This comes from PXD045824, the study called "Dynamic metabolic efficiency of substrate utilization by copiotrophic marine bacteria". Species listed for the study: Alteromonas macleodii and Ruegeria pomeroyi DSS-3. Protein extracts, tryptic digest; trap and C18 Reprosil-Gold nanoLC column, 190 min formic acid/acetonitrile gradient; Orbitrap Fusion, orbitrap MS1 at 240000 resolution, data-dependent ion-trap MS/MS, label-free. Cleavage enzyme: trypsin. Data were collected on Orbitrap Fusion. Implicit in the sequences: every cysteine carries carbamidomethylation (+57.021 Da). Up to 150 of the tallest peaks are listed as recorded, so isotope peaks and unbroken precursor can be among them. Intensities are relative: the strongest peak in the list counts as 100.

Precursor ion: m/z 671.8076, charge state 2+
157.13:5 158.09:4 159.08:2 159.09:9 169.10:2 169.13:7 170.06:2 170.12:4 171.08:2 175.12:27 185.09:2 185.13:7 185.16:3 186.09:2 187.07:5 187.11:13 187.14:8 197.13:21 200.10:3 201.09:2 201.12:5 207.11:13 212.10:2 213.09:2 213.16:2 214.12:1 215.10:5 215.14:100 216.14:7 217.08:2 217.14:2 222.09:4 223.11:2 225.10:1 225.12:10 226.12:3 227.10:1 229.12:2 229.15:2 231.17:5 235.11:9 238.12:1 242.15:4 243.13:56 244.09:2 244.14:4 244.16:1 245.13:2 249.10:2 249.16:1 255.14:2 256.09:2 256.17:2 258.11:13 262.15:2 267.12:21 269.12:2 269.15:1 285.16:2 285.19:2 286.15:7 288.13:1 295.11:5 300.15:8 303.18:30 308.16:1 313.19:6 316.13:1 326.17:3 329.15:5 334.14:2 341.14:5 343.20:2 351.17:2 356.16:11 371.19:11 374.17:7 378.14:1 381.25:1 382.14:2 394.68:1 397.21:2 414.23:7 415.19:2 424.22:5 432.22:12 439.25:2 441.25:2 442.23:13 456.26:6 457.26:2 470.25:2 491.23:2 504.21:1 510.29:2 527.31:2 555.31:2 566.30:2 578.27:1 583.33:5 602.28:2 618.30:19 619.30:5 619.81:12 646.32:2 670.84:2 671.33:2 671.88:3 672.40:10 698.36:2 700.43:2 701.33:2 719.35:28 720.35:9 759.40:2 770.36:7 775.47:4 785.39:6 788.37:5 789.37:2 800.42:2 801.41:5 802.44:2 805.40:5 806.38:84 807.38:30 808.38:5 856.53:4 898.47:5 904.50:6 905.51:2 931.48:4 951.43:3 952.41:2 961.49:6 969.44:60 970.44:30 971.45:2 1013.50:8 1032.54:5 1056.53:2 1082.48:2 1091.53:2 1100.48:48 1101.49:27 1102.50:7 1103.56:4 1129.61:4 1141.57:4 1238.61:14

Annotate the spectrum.
215.14 -> a2 | 806.38 -> y6 | 969.44 -> y7 | 243.13 -> b2 | 1100.48 -> y8 | 970.44 -> y7 iso1 | 303.18 -> y2 | 807.38 -> y6 iso1 | 719.35 -> y5 | 1101.49 -> y8 iso1 | 175.12 -> y1 | 267.12 -> int MY-CO | 618.30 -> y4 | 258.11 -> int EQ | 432.22 -> y3 | 356.16 -> b3-H2O | 225.12 -> b2-H2O | 159.09 -> imm(W) | 720.35 -> y5 iso1 | 1102.50 -> y8 iso2 | 374.17 -> b3 | 286.15 -> y2-NH3 | 216.14 -> a2 iso1 | 788.37 -> y6-H2O | 808.38 -> y6 iso2 | 295.11 -> int MY | 619.30 -> y4 iso1 | 158.09 -> y1-NH3 | 244.14 -> b2 iso1 | 951.43 -> y7-H2O | 971.45 -> y7 iso2 | 217.14 -> int IM-CO | 789.37 -> y6-H2O iso1 | 1082.48 -> y8-H2O | 952.41 -> y7-NH3 | 701.33 -> y5-H2O | 351.17 -> y5-H2O^2 | 415.19 -> y3-NH3 | 245.13 -> int IM | 382.14 -> int MYS | 288.13 -> int TW | 504.21 -> int STWE | 394.68 -> y6-H2O^2 | 316.13 -> int WE

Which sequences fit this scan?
{"EIMYSTWEQR": 0.99}

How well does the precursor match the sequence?
theoretical_mz=671.8084; error=-1.3 ppm.